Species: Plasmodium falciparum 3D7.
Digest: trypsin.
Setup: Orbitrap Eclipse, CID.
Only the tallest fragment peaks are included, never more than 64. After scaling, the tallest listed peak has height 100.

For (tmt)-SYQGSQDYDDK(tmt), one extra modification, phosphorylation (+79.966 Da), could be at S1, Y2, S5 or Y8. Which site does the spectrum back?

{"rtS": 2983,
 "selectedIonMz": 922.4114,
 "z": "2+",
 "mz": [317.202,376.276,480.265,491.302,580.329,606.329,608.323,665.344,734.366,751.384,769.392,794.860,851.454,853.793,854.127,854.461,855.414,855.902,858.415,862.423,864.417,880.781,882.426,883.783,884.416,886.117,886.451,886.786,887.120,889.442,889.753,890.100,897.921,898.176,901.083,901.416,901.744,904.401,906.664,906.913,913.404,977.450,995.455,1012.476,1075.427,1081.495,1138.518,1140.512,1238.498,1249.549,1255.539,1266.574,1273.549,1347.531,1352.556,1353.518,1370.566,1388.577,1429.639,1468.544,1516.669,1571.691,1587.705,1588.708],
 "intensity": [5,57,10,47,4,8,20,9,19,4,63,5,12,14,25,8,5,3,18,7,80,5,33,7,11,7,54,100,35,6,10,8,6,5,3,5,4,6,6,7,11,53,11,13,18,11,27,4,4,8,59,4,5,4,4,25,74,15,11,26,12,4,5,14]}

Fits S5, not Y2: b2 at 480.265, b3 at 608.323 and b4 at 665.344. The ions y4 at 769.392, y5 at 884.416 and y6 at 1012.476 fit S5 and not Y8. A modification at S5 accounts for b2 at 480.265, b3 at 608.323 and b4 at 665.344, whereas one at S1 does not. The modified site is S5, giving (tmt)-SYQGS(ph)QDYDDK(tmt).

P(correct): 99%
Matched peaks: 317.202 -> b1; 376.276 -> y1; 480.265 -> b2; 491.302 -> y2; 580.329 -> a3; 606.329 -> y3; 608.323 -> b3; 665.344 -> b4; 734.366 -> b5-H3PO4; 751.384 -> y4-H2O; 769.392 -> y4; 862.423 -> b6-H3PO4; 884.416 -> y5; 913.404 -> prec-H2O++; 977.450 -> b7-H3PO4; 995.455 -> y6-NH3; 1012.476 -> y6; 1075.427 -> b7; 1081.495 -> y7-H3PO4; 1138.518 -> y8-H3PO4; 1140.512 -> b8-H3PO4; 1238.498 -> b8; 1255.539 -> b9-H3PO4; 1266.574 -> y9-H3PO4; 1347.531 -> y9-NH3; 1353.518 -> b9; 1370.566 -> b10-H3PO4; 1429.639 -> y10-H3PO4; 1468.544 -> b10